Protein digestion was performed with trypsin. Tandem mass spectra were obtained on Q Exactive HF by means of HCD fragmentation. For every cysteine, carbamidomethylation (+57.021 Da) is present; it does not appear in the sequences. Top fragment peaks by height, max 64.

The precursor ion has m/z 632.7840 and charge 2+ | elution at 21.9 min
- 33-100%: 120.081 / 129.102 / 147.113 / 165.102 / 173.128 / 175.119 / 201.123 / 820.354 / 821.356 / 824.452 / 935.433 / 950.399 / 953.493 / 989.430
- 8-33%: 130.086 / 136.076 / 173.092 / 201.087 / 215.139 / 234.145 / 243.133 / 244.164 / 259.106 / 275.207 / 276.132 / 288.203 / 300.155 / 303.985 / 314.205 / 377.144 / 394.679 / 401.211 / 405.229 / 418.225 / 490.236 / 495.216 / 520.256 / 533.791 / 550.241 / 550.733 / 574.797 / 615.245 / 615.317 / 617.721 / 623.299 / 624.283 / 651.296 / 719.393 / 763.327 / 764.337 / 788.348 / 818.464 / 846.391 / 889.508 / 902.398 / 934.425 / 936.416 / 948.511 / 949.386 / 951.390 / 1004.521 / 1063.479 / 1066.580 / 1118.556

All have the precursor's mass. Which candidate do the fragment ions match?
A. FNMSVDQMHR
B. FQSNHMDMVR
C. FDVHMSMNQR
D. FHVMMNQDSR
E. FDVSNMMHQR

Option B: FQSNHMDMVR.

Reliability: confident, 99%
Peak identities:
- 120.081: immonium F
- 175.119: y1
- 259.106: b2-NH3
- 276.132: b2
- 394.679: y6(2+)
- 405.229: y3
- 495.216: y8(2+)
- 520.256: y4
- 550.241: y9-H2O(2+)
- 550.733: y9-NH3(2+)
- 651.296: y5
- 788.348: y6
- 902.398: y7
- 989.430: y8